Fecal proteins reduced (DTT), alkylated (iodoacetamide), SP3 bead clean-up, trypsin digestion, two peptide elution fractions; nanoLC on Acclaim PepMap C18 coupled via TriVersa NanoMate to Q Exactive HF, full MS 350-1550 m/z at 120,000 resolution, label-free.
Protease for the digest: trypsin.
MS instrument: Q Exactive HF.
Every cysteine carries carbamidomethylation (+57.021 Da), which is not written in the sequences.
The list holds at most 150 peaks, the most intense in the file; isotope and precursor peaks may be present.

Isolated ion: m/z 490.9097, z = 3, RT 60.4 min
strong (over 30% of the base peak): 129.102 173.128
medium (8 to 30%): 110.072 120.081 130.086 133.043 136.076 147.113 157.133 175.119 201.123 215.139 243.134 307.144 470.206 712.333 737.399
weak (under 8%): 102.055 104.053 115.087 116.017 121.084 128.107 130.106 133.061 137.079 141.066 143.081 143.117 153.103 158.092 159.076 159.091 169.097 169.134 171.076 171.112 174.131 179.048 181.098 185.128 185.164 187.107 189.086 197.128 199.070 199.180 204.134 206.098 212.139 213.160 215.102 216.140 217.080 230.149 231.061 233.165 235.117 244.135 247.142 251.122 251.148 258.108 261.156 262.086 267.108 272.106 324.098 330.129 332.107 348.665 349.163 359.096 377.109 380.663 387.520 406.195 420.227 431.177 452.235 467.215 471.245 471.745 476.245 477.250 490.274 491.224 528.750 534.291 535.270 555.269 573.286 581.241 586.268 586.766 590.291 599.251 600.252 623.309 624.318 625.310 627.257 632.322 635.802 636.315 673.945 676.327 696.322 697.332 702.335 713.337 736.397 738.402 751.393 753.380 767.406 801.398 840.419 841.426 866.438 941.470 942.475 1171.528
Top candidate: SLVDDTKLEYCK, firm
Modified residues: only the fixed ones | Theoretical neutral mass: 1469.7072 Da | Precursor mass error: +0.1 ppm | Order taken from the database: S1-L2, T6-K7
Peak identities:
ion	m/z
immonium E	102.055
y1-H2O	129.102
y1-NH3	130.086
y1-H2O isotope	130.106
immonium C(cam)	133.043
immonium Y	136.076
immonium Y isotope	137.079
y1	147.113
a2	173.128
a2 isotope	174.131
LV-CO internal	185.164
VD-CO internal	187.107
DT-CO internal	189.086
DT-H2O internal	199.070
b2	201.123
TK-H2O internal	212.139
LV internal	213.160
VD internal	215.102
LE-CO internal	215.139
LE-CO internal isotope	216.140
DT internal	217.080
TK internal	230.149
DD internal	231.061
LE internal	243.134
LE internal isotope	244.135
y2	307.144
YC internal	324.098
VDD internal	330.129
DDT internal	332.107
LEY internal	406.195
VDDT internal	431.177
y3	470.206
y7(2+)	471.245
y7(2+) isotope	471.745
y8(2+)	528.750
KLEY internal	534.291
y4-H2O	581.241
y9(2+)	586.268
y9(2+) isotope	586.766
y4	599.251
y4 isotope	600.252
y10(2+)	635.802
y5	712.333
y5 isotope	713.337
y7	941.470
y7 isotope	942.475
y9	1171.528